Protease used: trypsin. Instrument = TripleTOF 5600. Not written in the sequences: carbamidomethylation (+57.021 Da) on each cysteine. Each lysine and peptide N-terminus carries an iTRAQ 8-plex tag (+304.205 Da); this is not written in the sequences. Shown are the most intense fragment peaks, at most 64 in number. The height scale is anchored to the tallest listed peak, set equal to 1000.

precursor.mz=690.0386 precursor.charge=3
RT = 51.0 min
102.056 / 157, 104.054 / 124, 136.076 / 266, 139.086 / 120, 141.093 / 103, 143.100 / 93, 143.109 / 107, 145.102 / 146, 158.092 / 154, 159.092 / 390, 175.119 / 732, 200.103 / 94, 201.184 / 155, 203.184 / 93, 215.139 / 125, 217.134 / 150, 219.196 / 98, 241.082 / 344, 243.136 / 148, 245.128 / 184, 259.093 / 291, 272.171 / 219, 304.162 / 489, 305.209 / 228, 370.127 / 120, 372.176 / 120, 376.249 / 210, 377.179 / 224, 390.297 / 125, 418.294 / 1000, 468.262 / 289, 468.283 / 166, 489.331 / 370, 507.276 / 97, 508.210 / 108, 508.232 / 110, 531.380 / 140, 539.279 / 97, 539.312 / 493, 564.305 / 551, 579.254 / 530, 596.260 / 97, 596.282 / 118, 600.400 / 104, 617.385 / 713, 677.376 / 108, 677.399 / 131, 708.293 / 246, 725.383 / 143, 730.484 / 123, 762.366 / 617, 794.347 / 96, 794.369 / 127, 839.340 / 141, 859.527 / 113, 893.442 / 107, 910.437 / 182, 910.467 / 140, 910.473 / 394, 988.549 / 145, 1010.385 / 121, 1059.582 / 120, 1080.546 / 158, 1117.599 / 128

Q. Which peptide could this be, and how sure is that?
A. YAWQGVALLPFVDER
Confidence in the match: confident, 99%
Alternatives: nothing close

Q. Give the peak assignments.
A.
175.119	y1
304.162	y2
988.549	y8
1059.582	y9
468.283	b1
539.312	b2
725.383	b3
910.473	b5
158.092	y1-NH3
893.442	b5-NH3
102.056	immonium E
136.076	immonium Y
159.092	immonium W
Probably co-isolated: IAQLEEELEEEQGNMEAMSDR (4+, m/z 689.57): y3 377.179, b2 489.331, y5 579.254, y7 839.340, b7 1117.599